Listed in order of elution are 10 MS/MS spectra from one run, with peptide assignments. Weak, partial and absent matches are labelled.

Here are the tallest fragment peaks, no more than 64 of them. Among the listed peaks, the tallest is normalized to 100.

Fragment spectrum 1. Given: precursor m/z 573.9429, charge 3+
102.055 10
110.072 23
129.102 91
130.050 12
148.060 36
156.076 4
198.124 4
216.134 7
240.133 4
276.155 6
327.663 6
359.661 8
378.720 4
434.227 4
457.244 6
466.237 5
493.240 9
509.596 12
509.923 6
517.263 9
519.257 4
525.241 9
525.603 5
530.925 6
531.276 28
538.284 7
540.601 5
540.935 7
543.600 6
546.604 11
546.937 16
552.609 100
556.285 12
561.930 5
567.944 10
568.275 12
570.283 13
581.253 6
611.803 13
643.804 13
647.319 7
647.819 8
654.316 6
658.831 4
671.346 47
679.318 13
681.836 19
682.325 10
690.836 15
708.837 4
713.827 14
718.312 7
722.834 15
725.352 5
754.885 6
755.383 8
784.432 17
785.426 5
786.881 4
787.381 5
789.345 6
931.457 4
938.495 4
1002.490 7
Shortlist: {"SNRVVDLM[Oxidation]AHM[Oxidation]ASKE": 0.99}
Backbone bonds with an ion: 11 of 14
Ions assigned:
102.055 10 immonium E
110.072 23 immonium H
129.102 91 none
130.050 12 y_1-H2O
148.060 36 y_1
156.076 4 none
198.124 4 int(SK-H2O)
216.134 7 int(SK)
240.133 4 none
276.155 6 y_2
327.663 6 b_6-NH3^2
359.661 8 y_6^2
378.720 4 none
434.227 4 y_4
457.244 6 b_4
466.237 5 b_8^2
493.240 9 b_9-NH3^2
509.596 12 none
509.923 6 none
517.263 9 y_5-CH4SO
519.257 4 none
525.241 9 y_9^2
525.603 5 none
530.925 6 none
531.276 28 none
538.284 7 none
540.601 5 none
540.935 7 none
543.600 6 none
546.604 11 none
546.937 16 none
552.609 100 parent-CH4SO^3
556.285 12 none
561.930 5 none
567.944 10 parent-H2O^3
568.275 12 parent-NH3^3
570.283 13 b_10^2
581.253 6 y_5
611.803 13 none
643.804 13 b_11^2
647.319 7 none
647.819 8 none
654.316 6 b_6-NH3
658.831 4 none
671.346 47 b_6
679.318 13 b_12^2
681.836 19 y_12^2
682.325 10 none
690.836 15 none
708.837 4 none
713.827 14 b_13-H2O^2
718.312 7 y_6
722.834 15 b_13^2
725.352 5 y_7-CH4SO
754.885 6 none
755.383 8 none
784.432 17 b_7
785.426 5 none
786.881 4 b_14^2
787.381 5 b_14^2 M+1
789.345 6 y_7
931.457 4 b_8
938.495 4 b_9-CH4SO
1002.490 7 b_9

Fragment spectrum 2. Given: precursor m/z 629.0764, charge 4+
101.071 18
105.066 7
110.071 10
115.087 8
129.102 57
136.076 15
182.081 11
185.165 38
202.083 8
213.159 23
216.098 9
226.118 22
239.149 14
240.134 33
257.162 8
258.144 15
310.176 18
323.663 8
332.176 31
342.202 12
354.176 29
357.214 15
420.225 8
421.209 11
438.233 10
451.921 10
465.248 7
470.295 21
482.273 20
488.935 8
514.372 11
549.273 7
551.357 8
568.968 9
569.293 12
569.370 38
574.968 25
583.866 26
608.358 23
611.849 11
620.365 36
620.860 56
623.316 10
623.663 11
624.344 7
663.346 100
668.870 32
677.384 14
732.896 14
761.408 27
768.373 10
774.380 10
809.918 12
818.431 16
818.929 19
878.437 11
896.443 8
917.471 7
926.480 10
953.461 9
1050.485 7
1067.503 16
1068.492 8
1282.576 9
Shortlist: {"VLEKVPAGNRASNQGNSQPQQKY": 0.99}
Backbone bonds with an ion: 14 of 22
Ions assigned:
101.071 18 immonium Q
105.066 7 none
110.071 10 none
115.087 8 none
129.102 57 none
136.076 15 immonium Y
182.081 11 y_1
185.165 38 a_2
202.083 8 int(SN)
213.159 23 b_2
216.098 9 int(SQ)
226.118 22 int(QP)
239.149 14 none
240.134 33 int(EK-H2O)
257.162 8 int(QK)
258.144 15 int(EK)
310.176 18 y_2
323.663 8 y_5-NH3^2
332.176 31 y_5^2
342.202 12 b_3
354.176 29 int(QPQ)
357.214 15 int(EKV)
420.225 8 y_3-H2O
421.209 11 y_3-NH3
438.233 10 y_3
451.921 10 none
465.248 7 none
470.295 21 b_4
482.273 20 int(PQQK)
488.935 8 b_14^3
514.372 11 none
549.273 7 y_4-NH3
551.357 8 b_5-H2O
568.968 9 none
569.293 12 none
569.370 38 b_5
574.968 25 b_17^3
583.866 26 none
608.358 23 none
611.849 11 b_12^2
620.365 36 none
620.860 56 none
623.316 10 none
623.663 11 none
624.344 7 none
663.346 100 y_5
668.870 32 b_13^2
677.384 14 none
732.896 14 b_14^2
761.408 27 b_15^2
768.373 10 none
774.380 10 y_6-NH3
809.918 12 b_16-NH3^2
818.431 16 b_16^2
818.929 19 b_16^2 M+1
878.437 11 y_7
896.443 8 none
917.471 7 b_18-NH3^2
926.480 10 none
953.461 9 none
1050.485 7 none
1067.503 16 none
1068.492 8 none
1282.576 9 none

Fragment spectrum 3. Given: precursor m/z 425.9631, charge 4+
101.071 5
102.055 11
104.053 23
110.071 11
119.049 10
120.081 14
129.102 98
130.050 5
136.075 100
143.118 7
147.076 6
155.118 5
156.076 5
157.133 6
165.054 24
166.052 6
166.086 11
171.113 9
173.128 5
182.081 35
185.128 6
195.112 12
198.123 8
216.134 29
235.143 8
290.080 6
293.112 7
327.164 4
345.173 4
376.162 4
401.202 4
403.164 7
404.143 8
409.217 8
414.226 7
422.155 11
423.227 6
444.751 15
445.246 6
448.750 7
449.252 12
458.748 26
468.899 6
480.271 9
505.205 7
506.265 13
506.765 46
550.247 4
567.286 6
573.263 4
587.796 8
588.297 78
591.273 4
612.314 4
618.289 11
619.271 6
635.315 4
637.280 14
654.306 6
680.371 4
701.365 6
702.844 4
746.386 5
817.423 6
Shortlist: {"SKC[Carbamidomethyl]EIKVAMSKEQY": 0.99}
Backbone bonds with an ion: 9 of 13
Ions assigned:
101.071 5 immonium Q
102.055 11 immonium E
104.053 23 immonium M
110.071 11 none
119.049 10 none
120.081 14 none
129.102 98 none
130.050 5 none
136.075 100 immonium Y
143.118 7 none
147.076 6 none
155.118 5 none
156.076 5 none
157.133 6 none
165.054 24 none
166.052 6 none
166.086 11 none
171.113 9 none
173.128 5 none
182.081 35 y_1
185.128 6 none
195.112 12 none
198.123 8 b_2-H2O
216.134 29 b_2
235.143 8 none
290.080 6 none
293.112 7 y_2-NH3
327.164 4 int(SKE-H2O)
345.173 4 int(SKE)
376.162 4 b_3
401.202 4 none
403.164 7 int(C[Carbamidomethyl]EI)
404.143 8 none
409.217 8 none
414.226 7 b_7-H2O^2
422.155 11 y_3-NH3
423.227 6 b_7^2
444.751 15 none
445.246 6 none
448.750 7 none
449.252 12 none
458.748 26 b_8^2
468.899 6 none
480.271 9 none
505.205 7 b_4
506.265 13 none
506.765 46 none
550.247 4 y_4-NH3
567.286 6 none
573.263 4 none
587.796 8 none
588.297 78 none
591.273 4 none
612.314 4 none
618.289 11 b_5
619.271 6 none
635.315 4 none
637.280 14 y_5-NH3
654.306 6 y_5
680.371 4 none
701.365 6 none
702.844 4 none
746.386 5 b_6
817.423 6 none

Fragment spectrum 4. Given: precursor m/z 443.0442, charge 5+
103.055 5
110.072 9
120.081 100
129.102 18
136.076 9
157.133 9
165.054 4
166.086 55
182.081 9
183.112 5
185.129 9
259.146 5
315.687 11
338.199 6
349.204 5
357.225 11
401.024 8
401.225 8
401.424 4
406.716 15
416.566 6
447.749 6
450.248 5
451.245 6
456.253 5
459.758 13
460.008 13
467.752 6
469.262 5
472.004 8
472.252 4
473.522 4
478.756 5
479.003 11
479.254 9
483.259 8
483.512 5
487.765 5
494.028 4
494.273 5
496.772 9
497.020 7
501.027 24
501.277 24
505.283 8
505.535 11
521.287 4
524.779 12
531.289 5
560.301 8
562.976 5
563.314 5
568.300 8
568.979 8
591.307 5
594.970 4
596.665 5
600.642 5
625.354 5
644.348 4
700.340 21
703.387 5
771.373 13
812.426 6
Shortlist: {"SRLPKDDVHAKESKINQVF": 0.99}
Backbone bonds with an ion: 10 of 18
Ions assigned:
103.055 5 none
110.072 9 immonium H
120.081 100 immonium F
129.102 18 none
136.076 9 none
157.133 9 none
165.054 4 none
166.086 55 y_1
182.081 9 none
183.112 5 none
185.129 9 none
259.146 5 none
315.687 11 none
338.199 6 none
349.204 5 b_6^2
357.225 11 b_3
401.024 8 none
401.225 8 none
401.424 4 none
406.716 15 b_7^2
416.566 6 b_11^3
447.749 6 none
450.248 5 none
451.245 6 none
456.253 5 b_8^2
459.758 13 none
460.008 13 none
467.752 6 none
469.262 5 none
472.004 8 none
472.252 4 none
473.522 4 none
478.756 5 none
479.003 11 none
479.254 9 none
483.259 8 none
483.512 5 none
487.765 5 none
494.028 4 none
494.273 5 none
496.772 9 none
497.020 7 none
501.027 24 none
501.277 24 none
505.283 8 none
505.535 11 none
521.287 4 none
524.779 12 b_9^2
531.289 5 b_14^3
560.301 8 b_10^2
562.976 5 none
563.314 5 none
568.300 8 none
568.979 8 b_15^3
591.307 5 none
594.970 4 none
596.665 5 none
600.642 5 none
625.354 5 none
644.348 4 none
700.340 21 none
703.387 5 none
771.373 13 none
812.426 6 b_7

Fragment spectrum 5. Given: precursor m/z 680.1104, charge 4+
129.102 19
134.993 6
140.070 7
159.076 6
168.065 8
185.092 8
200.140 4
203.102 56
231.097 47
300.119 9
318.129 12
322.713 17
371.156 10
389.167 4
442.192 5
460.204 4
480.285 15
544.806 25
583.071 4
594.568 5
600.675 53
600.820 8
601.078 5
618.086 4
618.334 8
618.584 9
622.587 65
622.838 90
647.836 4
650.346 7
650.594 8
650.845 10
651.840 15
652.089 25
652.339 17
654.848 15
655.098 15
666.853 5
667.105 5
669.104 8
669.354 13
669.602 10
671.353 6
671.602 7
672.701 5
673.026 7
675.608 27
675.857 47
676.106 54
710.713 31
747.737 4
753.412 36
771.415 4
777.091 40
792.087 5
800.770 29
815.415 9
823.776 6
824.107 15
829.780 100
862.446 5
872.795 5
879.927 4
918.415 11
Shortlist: {"TESAAKNTDAVRAAKDEVSESRRLL": 0.90}
Backbone bonds with an ion: 11 of 24
Ions assigned:
129.102 19 none
134.993 6 none
140.070 7 none
159.076 6 int(SA)
168.065 8 none
185.092 8 none
200.140 4 int(AK)
203.102 56 a_2
231.097 47 b_2
300.119 9 b_3-H2O
318.129 12 b_3
322.713 17 y_5^2
371.156 10 b_4-H2O
389.167 4 b_4
442.192 5 b_5-H2O
460.204 4 b_5
480.285 15 y_8^2
544.806 25 y_9^2
583.071 4 none
594.568 5 none
600.675 53 y_16^3
600.820 8 none
601.078 5 none
618.086 4 none
618.334 8 none
618.584 9 none
622.587 65 y_23^4
622.838 90 y_23^4 M+1
647.836 4 none
650.346 7 none
650.594 8 none
650.845 10 none
651.840 15 none
652.089 25 none
652.339 17 none
654.848 15 y_24^4
655.098 15 y_24^4 M+1
666.853 5 none
667.105 5 none
669.104 8 none
669.354 13 none
669.602 10 none
671.353 6 none
671.602 7 none
672.701 5 y_18^3
673.026 7 none
675.608 27 parent-H2O^4
675.857 47 parent-NH3^4
676.106 54 parent-NH3^4 M+1
710.713 31 y_19^3
747.737 4 none
753.412 36 y_20^3
771.415 4 none
777.091 40 y_21^3
792.087 5 none
800.770 29 y_22^3
815.415 9 b_16^2
823.776 6 none
824.107 15 none
829.780 100 y_23^3
862.446 5 none
872.795 5 y_24^3
879.927 4 b_17^2
918.415 11 b_9

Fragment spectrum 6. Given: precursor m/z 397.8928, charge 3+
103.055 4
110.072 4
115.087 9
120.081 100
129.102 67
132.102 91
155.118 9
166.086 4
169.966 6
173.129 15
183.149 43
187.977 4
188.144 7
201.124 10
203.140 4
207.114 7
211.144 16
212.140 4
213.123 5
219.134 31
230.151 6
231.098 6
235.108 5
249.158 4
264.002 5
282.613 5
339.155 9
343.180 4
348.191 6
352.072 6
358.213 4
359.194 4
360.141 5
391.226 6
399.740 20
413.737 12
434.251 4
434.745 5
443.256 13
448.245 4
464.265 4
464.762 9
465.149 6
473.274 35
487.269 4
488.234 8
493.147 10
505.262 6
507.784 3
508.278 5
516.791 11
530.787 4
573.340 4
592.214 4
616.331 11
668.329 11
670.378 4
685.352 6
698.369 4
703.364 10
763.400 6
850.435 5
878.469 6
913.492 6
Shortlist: {"KTEEKPIFSL": 0.99}
Backbone bonds with an ion: 7 of 9
Ions assigned:
103.055 4 none
110.072 4 none
115.087 9 none
120.081 100 immonium F
129.102 67 none
132.102 91 y_1
155.118 9 none
166.086 4 none
169.966 6 none
173.129 15 none
183.149 43 none
187.977 4 none
188.144 7 none
201.124 10 y_2-H2O
203.140 4 none
207.114 7 none
211.144 16 none
212.140 4 b_2-H2O
213.123 5 b_2-NH3
219.134 31 y_2
230.151 6 b_2
231.098 6 none
235.108 5 none
249.158 4 none
264.002 5 none
282.613 5 none
339.155 9 none
343.180 4 none
348.191 6 y_3-H2O
352.072 6 none
358.213 4 int(PIF)
359.194 4 b_3
360.141 5 int(TEE)
391.226 6 none
399.740 20 none
413.737 12 b_7^2
434.251 4 none
434.745 5 none
443.256 13 none
448.245 4 none
464.265 4 none
464.762 9 none
465.149 6 none
473.274 35 none
487.269 4 b_8^2
488.234 8 b_4
493.147 10 none
505.262 6 none
507.784 3 none
508.278 5 none
516.791 11 none
530.787 4 b_9^2
573.340 4 none
592.214 4 none
616.331 11 b_5
668.329 11 none
670.378 4 none
685.352 6 none
698.369 4 none
703.364 10 none
763.400 6 none
850.435 5 none
878.469 6 none
913.492 6 none

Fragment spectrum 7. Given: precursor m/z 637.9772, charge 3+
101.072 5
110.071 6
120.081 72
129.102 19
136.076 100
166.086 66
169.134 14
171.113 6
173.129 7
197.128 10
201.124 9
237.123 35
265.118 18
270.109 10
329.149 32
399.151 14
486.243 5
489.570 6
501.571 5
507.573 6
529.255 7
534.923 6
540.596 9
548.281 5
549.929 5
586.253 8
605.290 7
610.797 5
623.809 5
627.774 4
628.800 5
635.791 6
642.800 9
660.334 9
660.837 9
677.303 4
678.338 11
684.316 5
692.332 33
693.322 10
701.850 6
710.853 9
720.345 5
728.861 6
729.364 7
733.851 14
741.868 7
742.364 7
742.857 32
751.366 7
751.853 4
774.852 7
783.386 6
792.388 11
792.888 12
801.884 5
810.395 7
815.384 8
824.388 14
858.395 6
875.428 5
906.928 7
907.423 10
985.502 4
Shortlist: {"VPGDEPREKM[Oxidation]DLVTYF": 0.99}
Backbone bonds with an ion: 8 of 15
Ions assigned:
101.072 5 none
110.071 6 none
120.081 72 immonium F
129.102 19 none
136.076 100 immonium Y
166.086 66 y_1
169.134 14 a_2
171.113 6 none
173.129 7 int(VT-CO)
197.128 10 b_2
201.124 9 int(VT)
237.123 35 int(TY-CO)
265.118 18 int(TY)
270.109 10 int(PGD)
329.149 32 y_2
399.151 14 int(PGDE)
486.243 5 none
489.570 6 none
501.571 5 none
507.573 6 none
529.255 7 none
534.923 6 none
540.596 9 none
548.281 5 none
549.929 5 none
586.253 8 none
605.290 7 none
610.797 5 none
623.809 5 none
627.774 4 none
628.800 5 none
635.791 6 b_11^2
642.800 9 none
660.334 9 none
660.837 9 none
677.303 4 none
678.338 11 none
684.316 5 none
692.332 33 b_12^2
693.322 10 none
701.850 6 none
710.853 9 none
720.345 5 none
728.861 6 none
729.364 7 none
733.851 14 none
741.868 7 b_13^2
742.364 7 b_13^2 M+1
742.857 32 none
751.366 7 b_7
751.853 4 none
774.852 7 none
783.386 6 b_14-H2O^2
792.388 11 b_14^2
792.888 12 b_14^2 M+1
801.884 5 none
810.395 7 none
815.384 8 none
824.388 14 none
858.395 6 y_14^2
875.428 5 none
906.928 7 y_15^2
907.423 10 y_15^2 M+1
985.502 4 none

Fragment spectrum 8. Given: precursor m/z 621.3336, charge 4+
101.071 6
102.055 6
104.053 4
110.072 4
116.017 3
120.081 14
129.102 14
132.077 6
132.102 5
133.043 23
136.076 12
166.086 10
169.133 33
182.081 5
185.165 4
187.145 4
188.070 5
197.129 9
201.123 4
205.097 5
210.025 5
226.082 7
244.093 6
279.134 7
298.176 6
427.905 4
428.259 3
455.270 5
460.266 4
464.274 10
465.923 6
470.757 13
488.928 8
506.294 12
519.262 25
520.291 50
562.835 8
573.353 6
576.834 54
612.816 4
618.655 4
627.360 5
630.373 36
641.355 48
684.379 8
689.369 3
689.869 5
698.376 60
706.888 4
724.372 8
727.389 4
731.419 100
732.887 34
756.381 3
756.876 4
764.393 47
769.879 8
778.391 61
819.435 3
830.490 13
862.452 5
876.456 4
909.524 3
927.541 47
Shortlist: {"ARAASARGAQVIENC[Carbamidomethyl]PVTGIRVW": 0.99}
Backbone bonds with an ion: 12 of 22
Ions assigned:
101.071 6 immonium Q
102.055 6 immonium E
104.053 4 none
110.072 4 none
116.017 3 none
120.081 14 none
129.102 14 none
132.077 6 none
132.102 5 none
133.043 23 immonium C(cam)
136.076 12 none
166.086 10 none
169.133 33 int(PV-CO)
182.081 5 none
185.165 4 none
187.145 4 none
188.070 5 none
197.129 9 int(PV)
201.123 4 int(VT)
205.097 5 y_1
210.025 5 none
226.082 7 int(EN-H2O)
244.093 6 int(EN)
279.134 7 none
298.176 6 int(PVT)
427.905 4 b_13^3
428.259 3 int(TGIR)
455.270 5 y_8-H2O^2
460.266 4 y_3
464.274 10 y_8^2
465.923 6 b_14^3
470.757 13 b_10^2
488.928 8 none
506.294 12 none
519.262 25 b_15^3
520.291 50 b_11^2
562.835 8 none
573.353 6 y_4
576.834 54 b_12^2
612.816 4 none
618.655 4 none
627.360 5 none
630.373 36 y_5
641.355 48 b_13^2
684.379 8 none
689.369 3 b_14-H2O^2
689.869 5 b_14-NH3^2
698.376 60 b_14^2
706.888 4 none
724.372 8 none
727.389 4 none
731.419 100 y_6
732.887 34 none
756.381 3 none
756.876 4 none
764.393 47 none
769.879 8 b_15-NH3^2
778.391 61 b_15^2
819.435 3 none
830.490 13 y_7
862.452 5 y_15-H2O^2
876.456 4 b_17^2
909.524 3 y_8-H2O
927.541 47 y_8

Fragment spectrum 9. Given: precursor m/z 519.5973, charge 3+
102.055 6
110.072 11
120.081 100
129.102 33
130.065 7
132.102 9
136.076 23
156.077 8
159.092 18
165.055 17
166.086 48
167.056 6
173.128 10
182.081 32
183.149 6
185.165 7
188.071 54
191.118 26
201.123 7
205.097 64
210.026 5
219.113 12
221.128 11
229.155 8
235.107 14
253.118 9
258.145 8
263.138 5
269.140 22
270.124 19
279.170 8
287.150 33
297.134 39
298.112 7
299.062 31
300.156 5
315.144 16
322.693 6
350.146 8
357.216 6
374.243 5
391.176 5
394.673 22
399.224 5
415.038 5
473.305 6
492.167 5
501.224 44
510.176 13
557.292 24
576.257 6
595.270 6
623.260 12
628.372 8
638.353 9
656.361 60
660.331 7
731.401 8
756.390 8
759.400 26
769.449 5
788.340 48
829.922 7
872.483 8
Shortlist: {"KEVEAVIPDHC[Carbamidomethyl]IF": 0.99}
Backbone bonds with an ion: 8 of 12
Ions assigned:
102.055 6 immonium E
110.072 11 immonium H
120.081 100 immonium F
129.102 33 none
130.065 7 none
132.102 9 none
136.076 23 none
156.077 8 none
159.092 18 none
165.055 17 none
166.086 48 y_1
167.056 6 none
173.128 10 none
182.081 32 none
183.149 6 none
185.165 7 none
188.071 54 none
191.118 26 none
201.123 7 none
205.097 64 none
210.026 5 none
219.113 12 none
221.128 11 none
229.155 8 none
235.107 14 none
253.118 9 none
258.145 8 b_2
263.138 5 none
269.140 22 none
270.124 19 none
279.170 8 y_2
287.150 33 none
297.134 39 none
298.112 7 none
299.062 31 none
300.156 5 int(VEA)
315.144 16 none
322.693 6 none
350.146 8 int(PDH)
357.216 6 b_3
374.243 5 none
391.176 5 none
394.673 22 y_6^2
399.224 5 int(VEAV)
415.038 5 none
473.305 6 none
492.167 5 none
501.224 44 none
510.176 13 int(PDHC[Carbamidomethyl])
557.292 24 b_5
576.257 6 y_4
595.270 6 none
623.260 12 int(PDHC[Carbamidomethyl]I)
628.372 8 none
638.353 9 b_6-H2O
656.361 60 b_6
660.331 7 none
731.401 8 none
756.390 8 none
759.400 26 none
769.449 5 b_7
788.340 48 y_6
829.922 7 none
872.483 8 none

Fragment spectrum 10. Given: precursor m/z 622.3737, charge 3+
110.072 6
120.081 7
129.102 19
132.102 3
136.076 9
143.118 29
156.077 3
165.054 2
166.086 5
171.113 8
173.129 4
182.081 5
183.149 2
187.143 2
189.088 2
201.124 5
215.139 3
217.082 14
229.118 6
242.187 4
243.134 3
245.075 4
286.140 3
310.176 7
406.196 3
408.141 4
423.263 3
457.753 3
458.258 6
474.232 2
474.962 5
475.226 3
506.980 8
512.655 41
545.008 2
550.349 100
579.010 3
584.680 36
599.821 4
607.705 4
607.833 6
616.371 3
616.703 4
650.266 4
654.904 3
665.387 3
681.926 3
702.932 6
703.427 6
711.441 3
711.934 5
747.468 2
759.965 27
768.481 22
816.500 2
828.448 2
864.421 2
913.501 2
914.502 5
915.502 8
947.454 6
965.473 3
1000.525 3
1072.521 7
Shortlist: {"TDIPISNIRRVIAQRL": 0.60}
Ions assigned:
110.072 6 none
120.081 7 none
129.102 19 none
132.102 3 y_1
136.076 9 none
143.118 29 none
156.077 3 none
165.054 2 none
166.086 5 none
171.113 8 none
173.129 4 none
182.081 5 none
183.149 2 none
187.143 2 none
189.088 2 a_2
201.124 5 none
215.139 3 none
217.082 14 b_2
229.118 6 none
242.187 4 none
243.134 3 none
245.075 4 none
286.140 3 none
310.176 7 none
406.196 3 none
408.141 4 none
423.263 3 none
457.753 3 none
458.258 6 none
474.232 2 none
474.962 5 none
475.226 3 none
506.980 8 none
512.655 41 y_13^3
545.008 2 none
550.349 100 y_14^3
579.010 3 none
584.680 36 none
599.821 4 none
607.705 4 none
607.833 6 none
616.371 3 parent-H2O^3
616.703 4 parent-NH3^3
650.266 4 none
654.904 3 y_11-NH3^2
665.387 3 none
681.926 3 none
702.932 6 none
703.427 6 none
711.441 3 y_12-NH3^2
711.934 5 none
747.468 2 none
759.965 27 y_13-NH3^2
768.481 22 y_13^2
816.500 2 y_14-NH3^2
828.448 2 none
864.421 2 none
913.501 2 none
914.502 5 none
915.502 8 none
947.454 6 none
965.473 3 none
1000.525 3 none
1072.521 7 none

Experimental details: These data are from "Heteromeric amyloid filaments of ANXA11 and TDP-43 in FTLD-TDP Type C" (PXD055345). Sampled organism(s): Homo sapiens. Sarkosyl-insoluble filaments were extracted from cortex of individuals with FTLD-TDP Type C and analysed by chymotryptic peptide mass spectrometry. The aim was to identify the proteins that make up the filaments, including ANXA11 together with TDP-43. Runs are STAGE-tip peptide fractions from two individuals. Recorded for this sample: material: prefrontal cortex, sarkosyl-insoluble filament extract; clinical group: FTLD-TDP type C; extract: sarkosyl-insoluble, chymotrypsin digest; fraction: 3. Cleaved with chymotrypsin. Which instrument and fragmentation? Q Exactive Plus and HCD.